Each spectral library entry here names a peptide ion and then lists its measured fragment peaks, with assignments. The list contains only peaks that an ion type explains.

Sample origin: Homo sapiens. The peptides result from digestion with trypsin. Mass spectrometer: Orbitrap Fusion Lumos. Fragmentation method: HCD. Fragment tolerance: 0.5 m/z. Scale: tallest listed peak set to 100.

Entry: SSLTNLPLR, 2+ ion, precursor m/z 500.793
> 175.15 <19.5> b2 or y1
> 288.27 <100.0> y2
> 713.46 <80.4> y6
> 714.44 <29.0> y6 isotope
Reliability: 0.85

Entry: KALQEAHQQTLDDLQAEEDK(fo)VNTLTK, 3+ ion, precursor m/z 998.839
> 248.24 <27.9> y2
> 313.19 <12.6> b3
> 361.38 <18.3> y3
> 454.02 <13.1> b8^2+
> 462.35 <21.0> y4
> 518.10 <24.2> b9^2+
> 568.41 <30.4> b10^2+
> 576.36 <56.5> y5
> 577.28 <15.2> y5 isotope
> 641.42 <16.6> b6
> 675.50 <26.5> y6
> 740.08 <100.0> b13^2+
> 778.51 <41.4> b7
> 779.49 <24.5> b7 isotope
> 796.69 <49.3> b14^2+
> 831.55 <25.4> y7
> 832.55 <11.8> y7 isotope
> 860.82 <51.5> b15^2+
> 896.32 <24.9> b16^2+
> 906.53 <33.5> b8
> 907.54 <14.2> b8 isotope
> 946.60 <44.9> y8
> 947.68 <12.7> y8 isotope
> 960.66 <19.8> b17^2+
> 993.24 <13.5> precursor-H2O^3+
> 1034.66 <13.6> b9
> 1075.73 <47.0> y9
> 1076.80 <34.7> y9 isotope
> 1186.68 <11.9> y10-H2O
> 1204.74 <80.4> y10
> 1205.71 <43.6> y10 isotope
> 1248.81 <13.5> b11
> 1275.76 <89.1> y11
> 1276.77 <65.6> y11 isotope
> 1363.83 <12.3> b12
> 1385.71 <14.1> y12-H2O
> 1403.89 <34.4> y12
> 1404.75 <18.7> y12 isotope
> 1478.86 <14.6> b13
> 1479.87 <14.4> b13 isotope
> 1591.97 <22.1> b14
> 1592.96 <12.6> b14 isotope
Reliability: 0.90

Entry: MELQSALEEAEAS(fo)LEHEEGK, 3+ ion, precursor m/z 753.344
> 204.28 <13.5> y2
> 233.17 <53.7> a2
> 261.16 <100.0> b2
> 374.25 <20.9> b3
> 462.21 <11.8> y4
> 502.27 <10.4> b4
> 599.40 <22.1> y5
> 679.09 <14.9> y12^2+
> 728.44 <11.4> y6
> 756.39 <12.8> b7-NH3
> 800.20 <15.3> y14^2+
> 835.64 <13.0> y15^2+
> 841.41 <12.1> y7
> 879.18 <39.1> y16^2+
> 943.14 <13.8> y17^2+
> 956.52 <21.7> y8
> 957.57 <14.9> y8 isotope
> 999.77 <21.6> y18^2+
> 1027.55 <37.2> y9
> 1028.56 <20.8> y9 isotope
> 1047.49 <13.3> b19-H2O^2+
> 1156.58 <29.4> y10
> 1157.60 <21.1> y10 isotope
> 1227.61 <33.6> y11
> 1228.65 <28.5> y11 isotope
> 1356.66 <23.8> y12
> 1357.68 <18.3> y12 isotope
> 1485.73 <16.9> y13
> 1486.74 <18.1> y13 isotope
Reliability: 0.90

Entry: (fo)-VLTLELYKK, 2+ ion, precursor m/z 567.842
> 129.23 <38.0> y1-H2O
> 136.15 <8.3> immonium Y
> 147.18 <24.5> y1
> 213.23 <9.1> a2
> 223.22 <8.9> b2-H2O
> 241.23 <62.1> b2
> 257.22 <6.9> y2-H2O
> 258.16 <7.2> y2-NH3
> 275.29 <28.1> y2
> 314.28 <8.8> a3
> 324.24 <60.6> b3-H2O
> 342.28 <36.2> b3
> 397.40 <7.2> y6^2+
> 437.35 <29.2> b4-H2O
> 438.34 <33.3> y3
> 439.31 <13.1> y3 isotope
> 448.00 <35.7> y7^2+
> 455.30 <18.8> b4
> 504.33 <10.2> y8^2+
> 551.41 <40.8> y4
> 552.39 <9.8> y4 isotope
> 559.13 <44.6> precursor-H2O^2+
> 584.42 <21.2> b5
> 585.37 <5.6> b5 isotope
> 662.47 <9.7> y5-H2O
> 679.54 <8.0> b6-H2O
> 680.52 <74.9> y5
> 681.47 <22.2> y5 isotope
> 793.54 <86.3> y6
> 794.57 <31.6> y6 isotope
> 876.59 <6.4> y7-H2O
> 894.63 <100.0> y7
> 895.58 <43.7> y7 isotope
Reliability: 0.90